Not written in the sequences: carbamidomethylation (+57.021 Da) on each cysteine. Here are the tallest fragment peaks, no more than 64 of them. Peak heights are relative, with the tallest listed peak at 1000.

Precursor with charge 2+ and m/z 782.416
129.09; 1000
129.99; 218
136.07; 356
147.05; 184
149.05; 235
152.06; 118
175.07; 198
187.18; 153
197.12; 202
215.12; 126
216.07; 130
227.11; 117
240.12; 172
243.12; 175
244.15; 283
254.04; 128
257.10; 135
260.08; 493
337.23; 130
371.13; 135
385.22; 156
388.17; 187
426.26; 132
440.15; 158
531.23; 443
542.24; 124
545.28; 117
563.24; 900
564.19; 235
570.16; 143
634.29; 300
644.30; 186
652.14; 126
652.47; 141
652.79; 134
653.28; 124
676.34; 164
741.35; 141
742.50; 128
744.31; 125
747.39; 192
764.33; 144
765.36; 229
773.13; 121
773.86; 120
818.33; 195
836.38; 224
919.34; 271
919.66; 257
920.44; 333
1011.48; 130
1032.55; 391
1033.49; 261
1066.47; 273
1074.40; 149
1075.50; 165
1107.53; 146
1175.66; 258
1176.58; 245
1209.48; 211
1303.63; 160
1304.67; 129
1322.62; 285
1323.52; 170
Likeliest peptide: QLLAHGHYASPEIK
How sure: 70%
Other candidates: none close
Precursor neutral mass: 1562.817 Da
Assigned peaks:
147.05  y1+
260.08  y2+
644.30  y6+
1209.48  y11+
1322.62  y12+
426.26  b4+
563.24  b5+
920.44  b8+
1175.66  b11+
129.09  y1-H2O+
243.12  y2-NH3+
371.13  y3-H2O+
337.23  b3-H2O+
545.28  b5-H2O+
652.79  b12++ or y12-H2O++
136.07  imm. Y
564.19  b5+ isotope
1323.52  y12+ isotope

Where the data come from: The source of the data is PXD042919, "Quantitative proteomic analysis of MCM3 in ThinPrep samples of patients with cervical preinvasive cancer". Sample from Homo sapiens. Experimental condition: material: cervical cytology cells (ThinPrep liquid-based sample); method: Orbitrap Fusion Lumos, DDA. Digestion enzyme: trypsin. Fragment m/z values are accurate only to about 0.5.